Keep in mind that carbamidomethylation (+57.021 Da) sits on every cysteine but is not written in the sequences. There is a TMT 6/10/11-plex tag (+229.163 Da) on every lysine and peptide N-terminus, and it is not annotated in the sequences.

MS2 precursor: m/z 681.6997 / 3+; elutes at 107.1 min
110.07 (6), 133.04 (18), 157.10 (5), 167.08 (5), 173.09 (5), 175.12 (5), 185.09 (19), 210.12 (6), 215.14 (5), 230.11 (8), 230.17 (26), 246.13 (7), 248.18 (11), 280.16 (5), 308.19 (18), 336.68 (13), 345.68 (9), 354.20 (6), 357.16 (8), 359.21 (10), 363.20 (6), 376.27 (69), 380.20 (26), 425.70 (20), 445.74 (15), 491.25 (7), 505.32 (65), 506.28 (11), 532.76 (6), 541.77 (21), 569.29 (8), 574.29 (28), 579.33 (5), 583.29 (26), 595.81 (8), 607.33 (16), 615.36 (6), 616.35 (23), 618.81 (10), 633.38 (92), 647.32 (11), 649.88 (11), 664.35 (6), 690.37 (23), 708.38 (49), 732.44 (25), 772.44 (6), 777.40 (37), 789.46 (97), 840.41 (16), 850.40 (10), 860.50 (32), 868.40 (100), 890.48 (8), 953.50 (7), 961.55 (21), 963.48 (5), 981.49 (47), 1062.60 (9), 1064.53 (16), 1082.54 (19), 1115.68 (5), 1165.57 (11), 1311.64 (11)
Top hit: EFTTCLTTAGVQEK - 99%
Modifications: only the fixed ones
Formula: C83[13C]8H149N19[15N]2O29S
Theoretical neutral mass: 2042.0760 Da
Mass error: +0.6 ppm
Matched intensity: 71%
Backbone bonds with an ion: 13 of 13
Taxon: Felis catus
Observed mass: 2042.077 Da
Order taken from the database: none
Marked peaks:
* 376.27 = y1
* 505.32 = y2
* 633.38 = y3
* 732.44 = y4
* 789.46 = y5
* 860.50 = y6
* 961.55 = y7
* 1062.60 = y8
* 359.21 = b1
* 506.28 = b2
* 607.33 = b3
* 708.38 = b4
* 868.40 = b5
* 981.49 = b6
* 1082.54 = b7
* 1311.64 = b10
* 615.36 = y3-H2O
* 616.35 = y3-NH3
* 308.19 = y3-H2O++
* 772.44 = y5-NH3
* 690.37 = b4-H2O
* 850.40 = b5-H2O
* 963.48 = b6-H2O
* 1064.53 = b7-H2O
* 1165.57 = b8-H2O
* 579.33 = a3
* 840.41 = a5
* 953.50 = a6
* 157.10 = internal-GV
* 173.09 = internal-TA
* 215.14 = internal-LT
* 230.11 = internal-TAG
* 133.04 = C(cam) immonium
* 230.17 = intact tag

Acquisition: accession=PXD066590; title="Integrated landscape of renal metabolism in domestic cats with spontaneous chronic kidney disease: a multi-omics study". Sample: Felis catus. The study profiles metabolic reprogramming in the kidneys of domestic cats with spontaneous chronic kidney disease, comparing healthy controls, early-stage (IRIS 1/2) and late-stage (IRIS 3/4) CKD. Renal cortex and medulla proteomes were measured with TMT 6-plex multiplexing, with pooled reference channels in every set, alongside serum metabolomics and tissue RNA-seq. The sample: material: kidney cortex. Enzyme used for proteolysis: trypsin. The data come from Orbitrap Fusion Lumos.